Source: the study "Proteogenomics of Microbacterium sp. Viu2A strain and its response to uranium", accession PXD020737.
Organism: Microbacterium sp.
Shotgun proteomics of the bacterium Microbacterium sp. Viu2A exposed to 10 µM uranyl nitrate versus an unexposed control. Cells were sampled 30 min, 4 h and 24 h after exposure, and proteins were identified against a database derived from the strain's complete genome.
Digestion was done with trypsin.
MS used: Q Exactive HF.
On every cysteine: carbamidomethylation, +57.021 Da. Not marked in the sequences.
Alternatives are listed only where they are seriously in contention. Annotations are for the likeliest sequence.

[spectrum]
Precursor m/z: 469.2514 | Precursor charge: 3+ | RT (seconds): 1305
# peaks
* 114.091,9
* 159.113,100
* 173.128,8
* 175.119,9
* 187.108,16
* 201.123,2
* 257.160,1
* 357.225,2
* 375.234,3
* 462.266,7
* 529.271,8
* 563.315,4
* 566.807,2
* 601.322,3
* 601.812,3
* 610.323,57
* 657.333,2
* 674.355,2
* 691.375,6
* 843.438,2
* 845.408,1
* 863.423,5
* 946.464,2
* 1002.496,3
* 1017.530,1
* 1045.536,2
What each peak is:
175.119  y1 +R
375.234  y3 +TV
462.266  y4 +S
563.315  y5 +T
691.375  y6 +Q
863.423  y8 +GD
566.807  y10²⁺ +IR
610.323  y11²⁺ +S
187.108  b2 +SV
843.438  b8
257.160  y2-NH3
357.225  y3-H2O
845.408  y8-H2O
1002.496  y9-NH3
601.322  y11-H2O²⁺
601.812  y11-NH3²⁺
159.113  a2
173.128  int(SI-CO)
201.123  int(SI)
Interpretation: SVSIRGDQTSTVR (prob. 0.99)
Formula: C56H100N20O22
Calculated mass: 1404.7321 Da
Matched intensity: 90%
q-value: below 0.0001